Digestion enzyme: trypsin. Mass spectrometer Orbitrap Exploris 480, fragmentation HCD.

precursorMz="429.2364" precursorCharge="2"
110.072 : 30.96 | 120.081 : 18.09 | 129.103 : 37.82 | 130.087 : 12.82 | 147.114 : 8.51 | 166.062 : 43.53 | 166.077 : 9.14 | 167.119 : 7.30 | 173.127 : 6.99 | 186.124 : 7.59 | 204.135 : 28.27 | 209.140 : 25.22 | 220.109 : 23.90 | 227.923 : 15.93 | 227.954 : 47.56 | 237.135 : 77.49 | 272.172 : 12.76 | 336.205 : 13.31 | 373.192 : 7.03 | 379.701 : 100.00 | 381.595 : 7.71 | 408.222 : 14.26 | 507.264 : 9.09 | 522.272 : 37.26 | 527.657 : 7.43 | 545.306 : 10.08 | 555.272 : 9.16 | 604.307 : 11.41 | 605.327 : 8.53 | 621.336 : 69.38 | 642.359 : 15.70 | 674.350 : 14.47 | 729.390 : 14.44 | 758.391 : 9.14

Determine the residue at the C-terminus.
K = lysine.

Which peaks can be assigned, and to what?
110.072,imm. H
120.081,imm. F
129.103,y1-H2O
130.087,y1-NH3
147.114,y1
186.124,y2-H2O
204.135,y2
209.140,a2
237.135,b2
336.205,b3
379.701,y7^2
408.222,y4
507.264,b5
522.272,y5
604.307,y6-NH3
621.336,y6
758.391,y7

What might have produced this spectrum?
{"VHVNGFGK": "very strong"}

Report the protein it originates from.
Dihydrolipoyl dehydrogenase, mitochondrial (Dld, O08749, Mus musculus), residues 148 to 155.

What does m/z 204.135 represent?
You are looking at y2 at m/z 204.135, which corresponds to the last 2 residues (GK), charge 1+.

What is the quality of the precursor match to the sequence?
The mass error is +3.2 ppm, as the calculated m/z is 429.2350.

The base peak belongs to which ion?
mz=379.701; ion=y7^2; description=the last 7 residues (HVNGFGK), charge 2+